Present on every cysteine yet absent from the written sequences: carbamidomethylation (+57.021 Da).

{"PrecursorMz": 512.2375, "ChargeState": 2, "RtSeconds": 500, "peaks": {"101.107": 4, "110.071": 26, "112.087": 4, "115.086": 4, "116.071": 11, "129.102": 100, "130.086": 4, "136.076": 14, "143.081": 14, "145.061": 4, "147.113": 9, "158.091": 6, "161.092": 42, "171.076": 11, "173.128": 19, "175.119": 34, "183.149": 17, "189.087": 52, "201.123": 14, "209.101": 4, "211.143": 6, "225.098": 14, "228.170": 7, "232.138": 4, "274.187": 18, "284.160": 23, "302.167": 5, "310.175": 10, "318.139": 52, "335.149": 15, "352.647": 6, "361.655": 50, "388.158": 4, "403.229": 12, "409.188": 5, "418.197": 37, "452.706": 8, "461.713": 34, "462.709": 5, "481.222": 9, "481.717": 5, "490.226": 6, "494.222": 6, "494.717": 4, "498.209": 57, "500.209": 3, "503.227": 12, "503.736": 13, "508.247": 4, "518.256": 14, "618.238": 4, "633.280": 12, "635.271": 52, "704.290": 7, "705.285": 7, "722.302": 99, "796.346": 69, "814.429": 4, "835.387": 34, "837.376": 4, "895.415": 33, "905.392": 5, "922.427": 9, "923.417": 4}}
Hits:
1. TSLSHYCR, probability 0.99
PTMs: only the fixed ones | Calculated mass: 1022.4604 Da | Intensity explained: 64% | Bonds covered: 7 of 7 | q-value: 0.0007 | Taxon: Arabidopsis thaliana | Peptide ends: one end was not made by the enzyme | Residues whose order the peaks leave open: none
Marked peaks: [(110.07, "H immonium"), (112.09, "R-NH3 immonium"), (136.08, "Y immonium"), (158.09, "y1-NH3"), (161.09, "a2"), (171.08, "b2-H2O"), (173.13, "SL-CO internal"), (175.12, "y1"), (189.09, "b2"), (201.12, "SL internal"), (225.10, "SH internal"), (284.16, "b3-H2O"), (318.14, "y4++"), (335.15, "y2"), (352.65, "y5-H2O++"), (361.66, "y5++"), (388.16, "SHY internal"), (409.19, "y6-H2O++"), (418.20, "y6++"), (452.71, "y7-H2O++"), (461.71, "y7++"), (498.21, "y3"), (503.23, "parent-H2O++"), (508.25, "b5-H2O"), (618.24, "y4-NH3"), (635.27, "y4"), (704.29, "y5-H2O"), (722.30, "y5"), (835.39, "y6"), (905.39, "y7-NH3"), (922.43, "y7")]

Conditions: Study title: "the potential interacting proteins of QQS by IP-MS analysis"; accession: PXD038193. Derived from Arabidopsis thaliana. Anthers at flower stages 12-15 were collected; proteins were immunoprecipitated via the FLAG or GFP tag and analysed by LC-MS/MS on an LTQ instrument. Experimental condition: material: anthers; time: flower stage 12-15; genotype: QQS overexpression (35S:QQS-Flag); extract: anti-FLAG immunoprecipitation. Cleavage enzyme: trypsin. Mass spectrometer: LTQ. Fragmentation method: HCD.